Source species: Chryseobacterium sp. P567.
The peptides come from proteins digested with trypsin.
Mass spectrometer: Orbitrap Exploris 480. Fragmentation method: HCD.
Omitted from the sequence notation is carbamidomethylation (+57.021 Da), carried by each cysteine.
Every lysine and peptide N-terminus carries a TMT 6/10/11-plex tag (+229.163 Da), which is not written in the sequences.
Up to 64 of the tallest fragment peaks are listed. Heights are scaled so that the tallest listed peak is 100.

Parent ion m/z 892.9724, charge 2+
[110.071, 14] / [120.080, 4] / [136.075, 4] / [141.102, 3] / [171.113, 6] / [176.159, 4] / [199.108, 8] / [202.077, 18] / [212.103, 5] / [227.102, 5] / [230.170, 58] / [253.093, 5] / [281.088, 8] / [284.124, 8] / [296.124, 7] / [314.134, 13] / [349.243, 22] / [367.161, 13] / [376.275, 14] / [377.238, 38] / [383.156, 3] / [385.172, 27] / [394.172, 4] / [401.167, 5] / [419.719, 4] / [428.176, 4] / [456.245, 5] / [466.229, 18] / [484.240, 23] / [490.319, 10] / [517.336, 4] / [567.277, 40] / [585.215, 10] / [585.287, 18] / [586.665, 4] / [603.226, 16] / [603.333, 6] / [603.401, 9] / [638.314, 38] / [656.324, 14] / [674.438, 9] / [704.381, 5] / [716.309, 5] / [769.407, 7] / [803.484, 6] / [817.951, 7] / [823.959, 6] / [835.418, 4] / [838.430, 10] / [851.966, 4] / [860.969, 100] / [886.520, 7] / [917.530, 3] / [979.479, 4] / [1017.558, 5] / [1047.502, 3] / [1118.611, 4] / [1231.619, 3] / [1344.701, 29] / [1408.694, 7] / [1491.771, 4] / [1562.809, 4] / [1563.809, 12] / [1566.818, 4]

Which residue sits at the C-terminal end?
Lysine, K.

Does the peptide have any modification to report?
Yes. Present: oxidation on M6.

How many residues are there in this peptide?
Residue count: 11.

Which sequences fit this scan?
FPETMM(+15.99)EALNK - 90% or FPETM(+15.99)MEALNK - 10%
Same sequence; the site is what is uncertain.

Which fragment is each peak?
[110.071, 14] ? / [120.080, 4] imm(F) / [136.075, 4] ? / [141.102, 3] ? / [171.113, 6] ? / [176.159, 4] ? / [199.108, 8] ? / [202.077, 18] ? / [212.103, 5] ? / [227.102, 5] ? / [230.170, 58] intact tag / [253.093, 5] ? / [281.088, 8] ? / [284.124, 8] ? / [296.124, 7] ? / [314.134, 13] ? / [349.243, 22] a1 / [367.161, 13] ? / [376.275, 14] y1 / [377.238, 38] b1 / [383.156, 3] ? / [385.172, 27] ? / [394.172, 4] ? / [401.167, 5] ? / [419.719, 4] ? / [428.176, 4] ? / [456.245, 5] ? / [466.229, 18] ? / [484.240, 23] ? / [490.319, 10] y2 / [517.336, 4] ? / [567.277, 40] ? / [585.215, 10] ? / [585.287, 18] ? / [586.665, 4] ? / [603.226, 16] ? / [603.333, 6] b3 / [603.401, 9] y3 / [638.314, 38] ? / [656.324, 14] y9 2+ / [674.438, 9] y4 / [704.381, 5] b4 / [716.309, 5] ? / [769.407, 7] ? / [803.484, 6] y5 / [817.951, 7] ? / [823.959, 6] ? / [835.418, 4] b5 / [838.430, 10] ? / [851.966, 4] ? / [860.969, 100] parent-CH4SO 2+ / [886.520, 7] y6-CH4SO / [917.530, 3] ? / [979.479, 4] ? / [1017.558, 5] y7-CH4SO / [1047.502, 3] b7-CH4SO / [1118.611, 4] y8-CH4SO / [1231.619, 3] b9-CH4SO / [1344.701, 29] y10-CH4SO / [1408.694, 7] y10 / [1491.771, 4] ? / [1562.809, 4] ? / [1563.809, 12] ? / [1566.818, 4] ?

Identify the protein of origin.
Beta-ketoacyl-[acyl-carrier-protein] synthase III (fabH, A0AAD0YUT4, Chryseobacterium indologenes), residues 243 to 253.

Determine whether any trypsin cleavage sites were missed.
None were missed.